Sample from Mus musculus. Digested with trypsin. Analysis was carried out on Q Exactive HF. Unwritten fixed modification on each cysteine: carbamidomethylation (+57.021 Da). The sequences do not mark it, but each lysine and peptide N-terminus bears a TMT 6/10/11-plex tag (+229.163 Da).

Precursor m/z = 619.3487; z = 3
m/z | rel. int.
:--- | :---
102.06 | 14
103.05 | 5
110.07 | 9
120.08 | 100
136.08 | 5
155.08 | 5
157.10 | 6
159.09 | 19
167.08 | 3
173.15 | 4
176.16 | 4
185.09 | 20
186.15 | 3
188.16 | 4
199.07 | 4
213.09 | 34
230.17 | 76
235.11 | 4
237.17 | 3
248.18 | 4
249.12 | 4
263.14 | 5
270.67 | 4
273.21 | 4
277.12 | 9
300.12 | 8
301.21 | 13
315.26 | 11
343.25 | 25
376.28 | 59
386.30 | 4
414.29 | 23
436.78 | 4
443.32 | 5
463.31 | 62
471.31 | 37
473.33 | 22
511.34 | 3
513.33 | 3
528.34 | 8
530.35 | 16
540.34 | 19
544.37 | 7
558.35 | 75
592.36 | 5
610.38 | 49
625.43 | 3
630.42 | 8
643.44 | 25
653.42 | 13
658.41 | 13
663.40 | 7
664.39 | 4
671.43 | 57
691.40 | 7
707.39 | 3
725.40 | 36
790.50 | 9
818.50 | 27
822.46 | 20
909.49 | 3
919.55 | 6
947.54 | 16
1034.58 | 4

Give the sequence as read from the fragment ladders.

Precursor m/z = 619.3487, charge = 3+, neutral mass = 1855.024 Da.

y fragments, read from the C-terminus, starting with one water and one proton (19.018):
y1 376.28: +357.26 = K(+229.16)
y2 463.31: +87.03 = S
y3 610.38: +147.07 = F
y4 725.40: +115.02 = D
y5 822.46: +97.06 = P
y6 909.49: +87.03 = S
From the final y ion to the whole peptide (MH+): 946.54 = an unresolved gap

b ions read from the N-terminal end; the starting point is a proton (1.007):
b1 343.25: +342.24 = L/I with the terminal +229.16
b2 471.31: +128.06 = Q
b3 558.35: +87.04 = S
b4 671.43: +113.08 = L/I
b5 818.50: +147.07 = F
b6 947.54: +129.04 = E
b7 1034.58: +87.04 = S

LQSLFESPDFSK matches; calculated mass 1855.013 Da. The masses do not tell L from I, so that choice is not read from the ladders.

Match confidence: almost certain, 99%
Peaks accounted for: 120.08 -> Imm-F; 230.17 -> tag ion; 558.35 -> b3; 463.31 -> y2; 376.28 -> y1; 671.43 -> b4; 610.38 -> y3; 471.31 -> b2; 725.40 -> y4; 213.09 -> internal-PD; 818.50 -> b5; 343.25 -> b1; 643.44 -> a4; 185.09 -> internal-SP; 822.46 -> y5; 540.34 -> b3-H2O; 947.54 -> b6; 530.35 -> a3; 102.06 -> Imm-E; 653.42 -> b4-H2O; 315.26 -> a1; 277.12 -> internal-FE; 790.50 -> a5; 300.12 -> internal-SPD; 919.55 -> a6; 157.10 -> internal-SP-CO; 443.32 -> a2; 249.12 -> internal-FE-CO; 235.11 -> internal-FS; 1034.58 -> b7; 909.49 -> y6; 707.39 -> y4-H2O; 167.08 -> internal-SP-H2O